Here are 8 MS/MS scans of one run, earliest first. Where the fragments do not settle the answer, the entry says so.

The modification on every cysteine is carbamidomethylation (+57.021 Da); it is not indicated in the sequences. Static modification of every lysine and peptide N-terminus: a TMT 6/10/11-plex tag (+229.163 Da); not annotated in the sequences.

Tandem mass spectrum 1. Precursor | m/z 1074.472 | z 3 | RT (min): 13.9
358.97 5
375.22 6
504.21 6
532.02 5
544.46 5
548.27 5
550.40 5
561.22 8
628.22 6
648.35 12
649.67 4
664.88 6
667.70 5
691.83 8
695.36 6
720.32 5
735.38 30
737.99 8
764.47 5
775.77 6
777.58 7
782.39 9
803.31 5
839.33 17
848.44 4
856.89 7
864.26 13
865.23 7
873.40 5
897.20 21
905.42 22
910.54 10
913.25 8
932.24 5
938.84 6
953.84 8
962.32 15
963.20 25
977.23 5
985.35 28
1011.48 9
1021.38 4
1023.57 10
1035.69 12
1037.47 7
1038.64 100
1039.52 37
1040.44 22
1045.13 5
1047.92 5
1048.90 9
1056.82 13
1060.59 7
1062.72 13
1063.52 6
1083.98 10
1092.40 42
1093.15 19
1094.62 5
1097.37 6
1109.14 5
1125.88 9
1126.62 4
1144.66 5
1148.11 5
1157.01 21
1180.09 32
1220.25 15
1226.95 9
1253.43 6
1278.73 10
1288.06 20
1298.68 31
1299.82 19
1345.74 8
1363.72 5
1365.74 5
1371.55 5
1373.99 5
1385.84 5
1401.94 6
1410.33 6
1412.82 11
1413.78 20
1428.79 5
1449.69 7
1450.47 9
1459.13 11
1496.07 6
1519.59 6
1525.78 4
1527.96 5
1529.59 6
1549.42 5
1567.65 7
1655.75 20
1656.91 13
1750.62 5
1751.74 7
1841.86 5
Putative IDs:
1. QSSYSQQPYNN[+0.9840]QGQQQNM[+15.9949]ESSGSQGGR: 35%
2. QSSYSQQPYN[+0.9840]NQGQQQNM[+15.9949]ESSGSQGGR: 35%
3. QSSYSQQPYNNQ[+0.9840]GQQQNM[+15.9949]ESSGSQGGR: 10%
4. QSSYSQQPYNNQGQQ[+0.9840]QNM[+15.9949]ESSGSQGGR: 5%
Protein match: TATA-binding protein-associated factor 2N (TAF15, Q92804)
Identified fragments (best match): y(5) 504.21; y(6) 561.22; y(7) 648.35; b(4) 695.36; y(8) 735.38; b(5) 782.39; b(13) 2+ 856.89; y(17) 2+ 905.42; b(6) 910.54; y(18) 2+ 962.32; b(15) 2+ 985.35; y(10) 1011.48; b(7) 1038.64; b(7) M+1 1039.52; b(16) 2+ 1048.90; y(20) 2+ 1092.40; b(20)-H2O 2+ 1278.73; b(9) 1298.68; b(9) M+1 1299.82; y(24) 2+ 1345.74; b(10) 1412.82; b(12) 1655.75; b(12) M+1 1656.91

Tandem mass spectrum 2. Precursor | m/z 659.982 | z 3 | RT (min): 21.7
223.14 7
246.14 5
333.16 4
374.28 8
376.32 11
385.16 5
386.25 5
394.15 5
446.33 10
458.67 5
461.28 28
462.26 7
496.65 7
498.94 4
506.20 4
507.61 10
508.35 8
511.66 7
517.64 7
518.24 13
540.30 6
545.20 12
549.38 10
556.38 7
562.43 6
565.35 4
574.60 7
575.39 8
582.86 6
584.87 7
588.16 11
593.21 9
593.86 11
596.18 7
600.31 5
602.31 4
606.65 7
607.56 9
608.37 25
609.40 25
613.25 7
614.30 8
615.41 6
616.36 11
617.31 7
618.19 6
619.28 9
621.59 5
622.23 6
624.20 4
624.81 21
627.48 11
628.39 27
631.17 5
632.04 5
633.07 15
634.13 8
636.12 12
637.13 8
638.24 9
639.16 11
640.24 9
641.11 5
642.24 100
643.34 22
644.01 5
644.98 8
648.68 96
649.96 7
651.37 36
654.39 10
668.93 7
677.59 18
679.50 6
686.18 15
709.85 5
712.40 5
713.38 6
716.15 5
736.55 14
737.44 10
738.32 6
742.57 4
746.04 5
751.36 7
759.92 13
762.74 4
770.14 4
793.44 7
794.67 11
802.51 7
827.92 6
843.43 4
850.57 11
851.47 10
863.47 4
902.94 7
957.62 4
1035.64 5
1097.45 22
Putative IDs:
1. GVGGNN[+0.9840]GGNGNGGGAFSQAR: 70%
2. GVGGN[+0.9840]NGGNGNGGGAFSQAR: 10%
3. GVGGNNGGN[+0.9840]GNGGGAFSQAR: 5%
Protein match: Transcription factor Sp1 (SP1, P08047)
Identified fragments (best match): y(2) 246.14; y(3) 374.28; y(4) 461.28; y(4) M+1 462.26; y(5) 608.37; b(5) 614.30; precursor-H2O 3+ 654.39; y(6) 679.50; b(15) 2+ 686.18; y(7) 736.55; y(8) 793.44; b(8) 843.43; y(9) 850.57; b(9) 957.62

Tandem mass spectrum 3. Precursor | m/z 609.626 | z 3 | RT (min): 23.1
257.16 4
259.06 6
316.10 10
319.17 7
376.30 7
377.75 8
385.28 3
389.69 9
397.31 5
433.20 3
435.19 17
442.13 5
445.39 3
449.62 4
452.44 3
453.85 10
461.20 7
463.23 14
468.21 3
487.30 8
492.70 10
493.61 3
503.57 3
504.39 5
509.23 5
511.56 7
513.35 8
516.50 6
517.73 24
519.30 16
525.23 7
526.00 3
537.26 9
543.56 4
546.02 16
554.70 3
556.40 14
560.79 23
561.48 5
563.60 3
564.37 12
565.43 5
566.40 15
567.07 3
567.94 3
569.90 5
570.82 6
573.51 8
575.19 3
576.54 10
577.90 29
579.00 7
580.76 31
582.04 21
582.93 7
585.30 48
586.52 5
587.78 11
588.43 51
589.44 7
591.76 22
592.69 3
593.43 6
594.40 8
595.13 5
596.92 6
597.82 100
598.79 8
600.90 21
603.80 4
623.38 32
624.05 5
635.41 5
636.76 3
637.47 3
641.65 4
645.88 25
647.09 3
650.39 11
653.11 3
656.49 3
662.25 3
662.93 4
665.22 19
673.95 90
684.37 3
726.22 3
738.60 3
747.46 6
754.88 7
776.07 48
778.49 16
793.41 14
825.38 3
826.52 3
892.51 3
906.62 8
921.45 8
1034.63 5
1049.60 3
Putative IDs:
1. EQYQQQQQW[+31.9898]GSR: 90%
Molecular formula: C74[13C]4H116N23[15N]O27; Calculated monoisotopic mass: 1825.8546 Da; Protein match: Heterogeneous nuclear ribonucleoprotein D0 (HNRNPD, Q14103)
Identified fragments: y(3) 319.17; b(2) 487.30; b(6) 2+ 517.73; y(4)-H2O 519.30; y(4) 537.26; b(7) 2+ 582.04; b(8) 2+ 645.88; b(3) 650.39; y(5) 665.22; b(4) 778.49; y(6) 793.41; b(5) 906.62; y(7) 921.45; b(6) 1034.63; y(8) 1049.60

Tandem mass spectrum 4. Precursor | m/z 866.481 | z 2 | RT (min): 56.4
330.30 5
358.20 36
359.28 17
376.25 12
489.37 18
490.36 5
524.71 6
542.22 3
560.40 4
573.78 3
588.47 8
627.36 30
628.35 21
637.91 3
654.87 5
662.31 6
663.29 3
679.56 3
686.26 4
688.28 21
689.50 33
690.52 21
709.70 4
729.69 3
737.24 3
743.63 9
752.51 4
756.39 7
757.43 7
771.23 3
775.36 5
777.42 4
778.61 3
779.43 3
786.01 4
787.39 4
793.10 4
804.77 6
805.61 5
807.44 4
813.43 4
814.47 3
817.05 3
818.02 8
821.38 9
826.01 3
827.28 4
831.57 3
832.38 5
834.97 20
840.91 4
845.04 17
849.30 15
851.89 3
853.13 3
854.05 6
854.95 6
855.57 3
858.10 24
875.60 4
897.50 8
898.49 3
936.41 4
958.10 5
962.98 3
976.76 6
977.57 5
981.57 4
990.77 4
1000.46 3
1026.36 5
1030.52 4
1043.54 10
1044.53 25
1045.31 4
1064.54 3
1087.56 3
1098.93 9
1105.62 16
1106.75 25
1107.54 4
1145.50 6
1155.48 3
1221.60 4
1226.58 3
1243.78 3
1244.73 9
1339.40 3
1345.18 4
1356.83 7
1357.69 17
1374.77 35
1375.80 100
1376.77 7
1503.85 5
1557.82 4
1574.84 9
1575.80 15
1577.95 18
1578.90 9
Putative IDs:
1. QPGN[+0.9840]ETADTVLK: 98%
Molecular formula: C69[13C]8H128N16[15N]2O26; Calculated monoisotopic mass: 1730.9456 Da; Protein match: Prefoldin subunit 3 (VBP1, P61758)
Identified fragments: a(1) 330.30; b(1) 358.20; y(1) 376.25; y(2) 489.37; y(2) M+1 490.36; y(3) 588.47; b(4) 627.36; y(4) 689.50; b(5) 756.39; y(6) 875.60; b(8) 1043.54; y(8)-H2O 1087.56; y(8) 1105.62; b(10)-NH3 1226.58; y(11)-NH3 1357.69; y(11) 1374.77

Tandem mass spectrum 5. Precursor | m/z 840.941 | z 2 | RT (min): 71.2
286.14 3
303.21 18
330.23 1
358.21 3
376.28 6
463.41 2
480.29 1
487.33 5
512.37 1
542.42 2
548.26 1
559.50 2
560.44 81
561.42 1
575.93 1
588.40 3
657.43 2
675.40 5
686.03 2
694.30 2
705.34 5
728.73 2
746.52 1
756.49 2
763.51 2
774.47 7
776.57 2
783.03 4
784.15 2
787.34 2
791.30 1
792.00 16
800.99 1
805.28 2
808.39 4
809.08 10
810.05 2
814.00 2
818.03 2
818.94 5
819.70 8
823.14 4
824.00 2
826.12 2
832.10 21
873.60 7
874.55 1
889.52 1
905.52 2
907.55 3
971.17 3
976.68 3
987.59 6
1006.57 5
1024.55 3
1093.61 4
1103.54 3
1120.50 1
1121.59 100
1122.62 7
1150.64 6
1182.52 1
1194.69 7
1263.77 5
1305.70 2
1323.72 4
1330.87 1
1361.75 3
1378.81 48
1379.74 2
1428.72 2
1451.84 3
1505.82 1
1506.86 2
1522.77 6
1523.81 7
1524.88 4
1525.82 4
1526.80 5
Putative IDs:
1. QETSVVNYIDQR: 99%
Molecular formula: C69[13C]4H118N19[15N]O25; Calculated monoisotopic mass: 1679.8682 Da; Protein match: Proton-activated chloride channel (PACC1, Q9H813)
Identified fragments: y(2)-NH3 286.14; y(2) 303.21; b(1) 358.21; b(2) 487.33; a(3) 560.44; b(3) 588.40; b(4) 675.40; b(5) 774.47; y(6) 808.39; precursor-H2O 2+ 832.10; b(6) 873.60; b(6) M+1 874.55; y(7) 907.55; b(7) 987.59; y(8) 1006.57; y(9) 1093.61; b(8) 1150.64; y(10) 1194.69; b(9) 1263.77; y(11)-H2O 1305.70; y(11) 1323.72; b(10)-NH3 1361.75; b(10) 1378.81; b(10) M+1 1379.74; b(11) 1506.86

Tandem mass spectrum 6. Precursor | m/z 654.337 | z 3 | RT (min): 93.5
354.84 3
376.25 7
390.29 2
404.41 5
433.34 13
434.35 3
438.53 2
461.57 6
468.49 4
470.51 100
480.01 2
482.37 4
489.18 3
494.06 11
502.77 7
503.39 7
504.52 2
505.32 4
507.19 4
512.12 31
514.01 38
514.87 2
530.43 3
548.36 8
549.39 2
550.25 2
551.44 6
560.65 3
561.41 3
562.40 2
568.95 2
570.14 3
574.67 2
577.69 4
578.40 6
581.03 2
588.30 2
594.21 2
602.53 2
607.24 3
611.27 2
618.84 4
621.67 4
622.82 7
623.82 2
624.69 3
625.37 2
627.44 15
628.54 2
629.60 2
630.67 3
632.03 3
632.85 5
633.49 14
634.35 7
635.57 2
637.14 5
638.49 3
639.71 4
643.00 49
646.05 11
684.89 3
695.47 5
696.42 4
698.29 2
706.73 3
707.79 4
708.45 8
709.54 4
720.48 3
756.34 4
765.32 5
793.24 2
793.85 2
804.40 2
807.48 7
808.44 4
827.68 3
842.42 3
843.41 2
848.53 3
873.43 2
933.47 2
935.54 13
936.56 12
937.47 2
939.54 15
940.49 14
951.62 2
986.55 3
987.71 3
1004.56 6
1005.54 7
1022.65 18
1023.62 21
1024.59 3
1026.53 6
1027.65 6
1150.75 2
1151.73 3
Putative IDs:
1. MAIM[+31.9898]VQSPM[+15.9949]FDGK: 60%
2. M[+31.9898]AIMVQSPM[+15.9949]FDGK: 25%
Protein match: Poly [ADP-ribose] polymerase 1 (PARP1, P09874)
Identified fragments (best match): y(1) 376.25; y(2) 433.34; y(2) M+1 434.35; y(6) 2+ 470.51; b(7) 2+ 512.12; y(7) 2+ 514.01; y(3) 548.36; y(3) M+1 549.39; y(9) 2+ 627.44; y(4) 695.47; b(4) 708.45; b(4) M+1 709.54; b(5) 807.48; b(5) M+1 808.44; y(5) 842.42; b(6) 935.54; y(6) 939.54; b(7) 1022.65; y(7) 1026.53

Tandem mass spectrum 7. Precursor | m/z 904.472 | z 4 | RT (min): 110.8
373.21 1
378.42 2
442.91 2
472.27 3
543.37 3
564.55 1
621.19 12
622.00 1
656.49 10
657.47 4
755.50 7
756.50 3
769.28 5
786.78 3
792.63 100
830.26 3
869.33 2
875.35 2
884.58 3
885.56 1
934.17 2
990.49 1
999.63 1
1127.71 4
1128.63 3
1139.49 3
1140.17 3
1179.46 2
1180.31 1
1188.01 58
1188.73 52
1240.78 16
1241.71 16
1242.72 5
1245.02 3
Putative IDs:
1. GGQAIVEDQIPPSNLETVPVEN[+0.9840]NHGFHEK: 35%
2. GGQAIVEDQIPPSNLETVPVENN[+0.9840]HGFHEK: 35%
3. GGQAIVEDQIPPSNLETVPVENNHGFHEK via the M+1 peak: 5%
Identified fragments (best match): b(6) 2+ 378.42; b(3) 472.27; b(4) 543.37; b(10) 2+ 621.19; b(5) 656.49; b(5) M+1 657.47; b(6) 755.50; b(6) M+1 756.50; y(19) 3+ 792.63; y(20) 3+ 830.26; b(7) 884.58; b(7) M+1 885.56; b(8) 999.63; b(9) 1127.71; y(18) 2+ 1139.49; y(19) 2+ 1188.01; b(10) 1240.78; y(20) 2+ 1245.02

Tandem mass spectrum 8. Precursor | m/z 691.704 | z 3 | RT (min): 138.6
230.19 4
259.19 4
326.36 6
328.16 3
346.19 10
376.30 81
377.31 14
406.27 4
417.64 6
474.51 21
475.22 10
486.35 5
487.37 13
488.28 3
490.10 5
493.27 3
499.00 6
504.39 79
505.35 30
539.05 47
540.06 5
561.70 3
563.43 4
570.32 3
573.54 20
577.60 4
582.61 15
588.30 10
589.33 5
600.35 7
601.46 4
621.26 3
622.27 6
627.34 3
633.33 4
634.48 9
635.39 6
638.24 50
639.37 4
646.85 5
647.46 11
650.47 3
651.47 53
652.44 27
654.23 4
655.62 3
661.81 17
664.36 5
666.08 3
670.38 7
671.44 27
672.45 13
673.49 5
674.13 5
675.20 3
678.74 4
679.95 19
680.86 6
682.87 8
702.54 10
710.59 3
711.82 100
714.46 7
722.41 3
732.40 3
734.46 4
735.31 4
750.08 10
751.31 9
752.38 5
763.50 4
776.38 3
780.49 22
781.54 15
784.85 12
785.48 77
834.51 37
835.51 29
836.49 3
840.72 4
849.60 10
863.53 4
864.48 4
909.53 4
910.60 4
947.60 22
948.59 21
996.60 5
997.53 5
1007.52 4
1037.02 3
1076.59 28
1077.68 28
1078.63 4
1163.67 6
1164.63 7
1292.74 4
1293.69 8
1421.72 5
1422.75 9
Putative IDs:
1. EQLAYLESEEFQK via the M+1 peak: 98%
Molecular formula: C88[13C]8H148N18[15N]2O30; Calculated monoisotopic mass: 2071.0879 Da; Protein match: Protein MCM10 homolog (MCM10, Q7L590)
Identified fragments: y(1) 376.30; y(1) M+1 377.31; b(6) 2+ 474.51; y(2)-H2O 486.35; b(2) or y(2)-NH3 487.37; y(6) 2+ 499.00; y(2) 504.39; y(2) M+1 505.35; b(7) 2+ 539.05; y(7) 2+ 563.43; b(8)-H2O 2+ 573.54; b(8) 2+ 582.61; b(3) 600.35; b(3) M+1 601.46; y(3)-NH3 634.48; b(9)-H2O 2+ 638.24; b(9) 2+ 646.85; y(3) 651.47; y(3) M+1 652.44; b(4) 671.44; b(4) M+1 672.45; b(10)-H2O 2+ 702.54; b(10) 2+ 711.82; y(4)-NH3 763.50; y(4) 780.49; b(5) 834.51; y(5) 909.53; b(6) 947.60; y(6) 996.60; b(7) 1076.59; b(8) 1163.67; b(9) 1292.74; b(10) 1421.72

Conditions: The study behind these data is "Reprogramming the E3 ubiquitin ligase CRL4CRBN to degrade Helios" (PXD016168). The sample was prepared from Homo sapiens. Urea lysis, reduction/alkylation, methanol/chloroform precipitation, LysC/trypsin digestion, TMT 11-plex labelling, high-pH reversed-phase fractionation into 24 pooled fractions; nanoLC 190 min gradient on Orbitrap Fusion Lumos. Sample conditions: run type: fraction series; strain: Jurkat; material: cells; health: T-cell acute lymphoblastic leukemia cell line; time: 4 hours; tmt channels: vehicle (DMSO) x3, ALV1 1 µM, ALV2 1 µM; fraction: 15. Protease used: trypsin. Fragmentation was carried out by CID, with Orbitrap Fusion Lumos as the instrument. Expect fragment mass errors of up to 0.5 m/z.